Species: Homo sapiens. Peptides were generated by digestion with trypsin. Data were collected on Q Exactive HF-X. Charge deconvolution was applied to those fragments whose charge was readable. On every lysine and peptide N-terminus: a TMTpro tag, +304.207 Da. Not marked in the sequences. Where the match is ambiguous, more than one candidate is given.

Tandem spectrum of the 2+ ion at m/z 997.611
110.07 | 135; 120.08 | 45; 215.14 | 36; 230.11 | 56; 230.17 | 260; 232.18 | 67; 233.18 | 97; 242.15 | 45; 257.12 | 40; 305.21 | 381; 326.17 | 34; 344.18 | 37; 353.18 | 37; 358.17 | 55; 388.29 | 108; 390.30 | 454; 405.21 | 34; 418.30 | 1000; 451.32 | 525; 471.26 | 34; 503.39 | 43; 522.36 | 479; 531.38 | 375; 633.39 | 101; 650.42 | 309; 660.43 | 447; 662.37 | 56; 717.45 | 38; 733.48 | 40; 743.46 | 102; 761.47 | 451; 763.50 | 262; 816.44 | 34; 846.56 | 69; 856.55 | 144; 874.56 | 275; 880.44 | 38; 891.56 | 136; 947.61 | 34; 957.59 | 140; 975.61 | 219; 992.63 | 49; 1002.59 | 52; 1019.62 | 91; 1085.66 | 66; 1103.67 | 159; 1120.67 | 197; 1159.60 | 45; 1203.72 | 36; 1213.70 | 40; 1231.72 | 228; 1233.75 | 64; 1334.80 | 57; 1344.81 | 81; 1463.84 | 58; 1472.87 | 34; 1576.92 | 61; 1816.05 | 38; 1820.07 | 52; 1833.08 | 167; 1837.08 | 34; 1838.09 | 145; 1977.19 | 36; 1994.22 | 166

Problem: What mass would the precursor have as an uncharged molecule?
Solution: The neutral mass is 1993.207 Da, from (m/z − 1.00728) × 2.

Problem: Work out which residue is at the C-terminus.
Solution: K, that is, lysine.

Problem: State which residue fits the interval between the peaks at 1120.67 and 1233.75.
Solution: With a residue mass of 113.08, leucine or isoleucine (L/I) matches the gap of 113.08.

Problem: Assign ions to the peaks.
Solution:
y1 451.32
y2 522.36
y3 650.42
y4 763.50
y5 891.56
y6 1019.62
y7 1120.67
y8 1233.75
y9 1334.80
y10 1463.84
y11 1576.92
b1 418.30
b2 531.38
b3 660.43
b4 761.47
b5 874.56
b6 975.61
b7 1103.67
b8 1231.72
b9 1344.81
b10 1472.87
y3-NH3 633.39
y6-NH3 1002.59
b4-H2O 743.46
b5-H2O 856.55
b6-H2O 957.59
b7-H2O 1085.66
b8-H2O 1213.70
a1 390.30
a2 503.39
a4 733.48
a5 846.56
a6 947.61
a8 1203.72
prec 1994.22
TL internal 215.14
TQ internal 230.11
QL internal 242.15
QQ internal 257.12
IET-H2O internal 326.17
IET internal 344.18
TQQ internal 358.17
LTQQ internal 471.26
tag ion 305.21

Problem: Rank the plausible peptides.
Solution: IIETLTQQLQAK
Chance of being right: 99%

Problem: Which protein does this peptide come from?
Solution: Prefoldin subunit 2 (PFDN2, Q9UHV9), residues 100 to 111.

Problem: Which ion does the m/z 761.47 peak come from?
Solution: The peak at m/z 761.47 belongs to b4, i.e. the first 4 residues (IIET), charge 1+.

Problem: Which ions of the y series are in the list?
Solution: y1, y2, y3, y4, y5, y6, y7, y8, y9, y10 and y11.

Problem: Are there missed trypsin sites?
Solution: Count: 0.